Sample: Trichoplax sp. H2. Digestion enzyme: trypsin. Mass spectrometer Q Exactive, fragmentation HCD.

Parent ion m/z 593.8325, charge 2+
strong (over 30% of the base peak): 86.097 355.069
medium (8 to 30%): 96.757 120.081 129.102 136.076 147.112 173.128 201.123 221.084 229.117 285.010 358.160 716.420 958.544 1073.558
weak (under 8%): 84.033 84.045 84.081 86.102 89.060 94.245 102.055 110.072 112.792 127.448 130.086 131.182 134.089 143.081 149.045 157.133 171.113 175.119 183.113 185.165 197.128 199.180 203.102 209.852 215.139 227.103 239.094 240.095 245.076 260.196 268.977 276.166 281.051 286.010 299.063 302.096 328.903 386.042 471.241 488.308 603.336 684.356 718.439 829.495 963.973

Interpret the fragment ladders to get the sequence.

For precursor m/z 593.8325 and charge 2+: neutral mass 1185.650 Da.

y series, read from the C-terminus, beginning at water plus a proton (19.018):
y1 147.112: +128.094 = K
y2 260.196: +113.084 = L/I
y4 488.308: +228.112 = a gap that could be D + L/I, or E + V, or M + P
y5 603.336: +115.028 = D
y6 716.420: +113.084 = L/I
y7 829.495: +113.075 = L/I
y8 958.544: +129.049 = E
y9 1073.558: +115.014 = D
Last y ion to whole peptide (MH+): 113.10 = L/I

With a proton (1.007) as the starting point, the b ladder from the N-terminus reads:
b2 229.117: +228.110 = a gap that could be D + L/I, or E + V, or M + P
b3 358.160: +129.043 = E
b4 471.241: +113.081 = L/I

What the steps support is LDELLD<gap 228.112>LK; they leave the rest open. L is written for L/I.

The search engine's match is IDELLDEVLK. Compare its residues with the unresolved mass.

The gap of 228.112 is EV, calculated 228.111.
Its calculated mass is 1185.649 Da, and the precursor gives 1185.650.

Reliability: confident, 99%
Ions assigned:
- 86.097: immonium L/I
- 229.117: b2
- 201.123: a2
- 358.160: b3
- 716.420: y6
- 147.112: y1
- 129.102: y1-H2O
- 1073.558: y9
- 958.544: y8
- 603.336: y5
- 829.495: y7
- 260.196: y2
- 84.081: immonium K-NH3
- 245.076: int. DE
- 102.055: immonium E
- 471.241: b4
- 130.086: y1-NH3
- 488.308: y4
- 84.045: immonium E-H2O